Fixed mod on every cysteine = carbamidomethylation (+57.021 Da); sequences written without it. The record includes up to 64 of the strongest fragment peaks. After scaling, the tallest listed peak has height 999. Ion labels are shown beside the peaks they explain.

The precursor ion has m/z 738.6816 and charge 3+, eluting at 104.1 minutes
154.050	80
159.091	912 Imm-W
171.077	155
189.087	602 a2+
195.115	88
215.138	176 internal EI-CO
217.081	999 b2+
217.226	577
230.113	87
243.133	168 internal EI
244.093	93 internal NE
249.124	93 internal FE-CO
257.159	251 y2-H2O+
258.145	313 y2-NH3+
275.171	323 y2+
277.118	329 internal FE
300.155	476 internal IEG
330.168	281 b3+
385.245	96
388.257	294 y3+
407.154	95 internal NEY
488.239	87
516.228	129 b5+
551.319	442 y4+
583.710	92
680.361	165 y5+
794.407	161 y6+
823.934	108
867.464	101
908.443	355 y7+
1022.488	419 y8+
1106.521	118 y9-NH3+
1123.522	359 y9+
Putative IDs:
  SEIEGIFEWTNNNEYLQK: almost certain
Modifications: none; Elemental formula: C99H144N24O34; Theoretical neutral mass: 2213.0277 Da; Backbone bonds with an ion: 11 of 17; From protein: Ribonucleoside-diphosphate reductase subunit beta (nrdG, Q8DV43); Species: Streptococcus mutans

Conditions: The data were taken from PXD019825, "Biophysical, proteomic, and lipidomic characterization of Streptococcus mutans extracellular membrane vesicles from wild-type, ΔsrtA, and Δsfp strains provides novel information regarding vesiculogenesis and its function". The sample under study is from Streptococcus mutans serotype C. The digesting enzyme was trypsin. Mass spectrometer used: Q Exactive HF.